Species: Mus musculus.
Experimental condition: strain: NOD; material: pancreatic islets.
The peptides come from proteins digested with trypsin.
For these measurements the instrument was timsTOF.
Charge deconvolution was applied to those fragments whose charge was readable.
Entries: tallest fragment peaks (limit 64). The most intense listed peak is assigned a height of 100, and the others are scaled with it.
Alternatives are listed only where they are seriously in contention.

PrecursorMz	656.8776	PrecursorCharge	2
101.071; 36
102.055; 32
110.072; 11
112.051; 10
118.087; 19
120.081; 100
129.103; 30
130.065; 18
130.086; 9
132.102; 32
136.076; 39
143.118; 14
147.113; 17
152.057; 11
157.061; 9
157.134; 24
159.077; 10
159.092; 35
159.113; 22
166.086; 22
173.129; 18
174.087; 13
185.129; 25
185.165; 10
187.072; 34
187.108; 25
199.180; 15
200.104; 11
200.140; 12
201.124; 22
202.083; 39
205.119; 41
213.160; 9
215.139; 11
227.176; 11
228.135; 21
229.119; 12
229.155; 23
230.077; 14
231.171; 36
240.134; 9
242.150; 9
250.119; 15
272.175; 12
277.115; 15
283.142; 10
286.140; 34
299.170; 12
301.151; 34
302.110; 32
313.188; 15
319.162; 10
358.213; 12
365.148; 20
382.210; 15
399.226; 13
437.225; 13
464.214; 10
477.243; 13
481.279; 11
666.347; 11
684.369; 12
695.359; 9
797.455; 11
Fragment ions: y1 +L = 132.102, y2 +V = 231.171, b2 +AL = 185.129, b3 +Q = 313.188, b7 = 684.369, b8 +I = 797.455, y2-18 = 213.160, y4-18 = 399.226, b4-18 = 382.210, b5-18 = 481.279, a2 = 157.134, Imm-Q = 101.071, Imm-E = 102.055
Proposed peptide: ALQSVGQIVGEVL (99%)
Monoisotopic mass: 1311.7398 Da
Mass error: +0.6 ppm
Cleavages seen: 6 of 12
Order not fixed by the main ion series: A1-L2, S4-Q7, V9-E11